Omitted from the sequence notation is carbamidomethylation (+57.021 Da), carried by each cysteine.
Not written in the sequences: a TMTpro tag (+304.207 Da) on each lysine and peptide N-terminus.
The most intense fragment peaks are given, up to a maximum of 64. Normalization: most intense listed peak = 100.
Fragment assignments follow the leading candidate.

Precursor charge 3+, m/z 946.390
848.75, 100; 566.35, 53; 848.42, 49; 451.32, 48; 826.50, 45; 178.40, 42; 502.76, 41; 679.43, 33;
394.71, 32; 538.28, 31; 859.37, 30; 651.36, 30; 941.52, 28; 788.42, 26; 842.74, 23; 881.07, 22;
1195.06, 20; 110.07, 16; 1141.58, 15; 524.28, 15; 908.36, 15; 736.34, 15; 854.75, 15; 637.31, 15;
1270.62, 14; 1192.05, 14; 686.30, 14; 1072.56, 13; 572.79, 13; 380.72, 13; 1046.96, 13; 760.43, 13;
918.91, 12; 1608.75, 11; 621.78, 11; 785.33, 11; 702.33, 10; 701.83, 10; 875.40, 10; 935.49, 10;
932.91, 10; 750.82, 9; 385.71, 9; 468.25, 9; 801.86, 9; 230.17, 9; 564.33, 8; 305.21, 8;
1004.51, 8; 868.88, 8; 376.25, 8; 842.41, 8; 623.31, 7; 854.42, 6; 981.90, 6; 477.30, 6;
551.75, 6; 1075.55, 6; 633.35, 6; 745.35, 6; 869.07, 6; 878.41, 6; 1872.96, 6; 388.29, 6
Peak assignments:
ion	m/z
y1	451.32
y2	566.35
y3	679.43
y4	826.50
y5	941.52
y6	1072.56
b1	376.25
b2	477.30
b3	564.33
b4	651.36
b5	788.42
b5++	394.71
b6	935.49
b6++	468.25
b7++	551.75
y7-H3PO4	1141.58
y8-H3PO4	1270.62
b4-H2O	633.35
b5-H2O++	385.71
b7-H3PO4	1004.51
b7-H3PO4++	502.76
b8-H3PO4	1075.55
b8-H3PO4++	538.28
b9-H3PO4++	621.78
b10-H3PO4++	686.30
b11-H3PO4++	750.82
a5	760.43
Imm-H	110.07
tag ion	305.21
Candidate peptides:
* ATSSHFS[Phospho]AS[Phospho]EES[Phospho]MDFLDK (prob. 99%)
Mods: phosphorylation on S7, phosphorylation on S9 and phosphorylation on S12 | Calculated mass: 2836.1602 Da | Share of listed intensity explained: 49% | Source protein: MYND-type zinc finger-containing chromatin reader ZMYND8 (ZMYND8, Q9ULU4) | Protein positions: 454-471 | Taxon: Homo sapiens | Residues whose order the peaks leave open: A8-S12

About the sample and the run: Material from Homo sapiens was analysed. Enzyme used for proteolysis: trypsin. The measurements used Orbitrap Fusion Lumos as the mass spectrometer and HCD for fragmentation.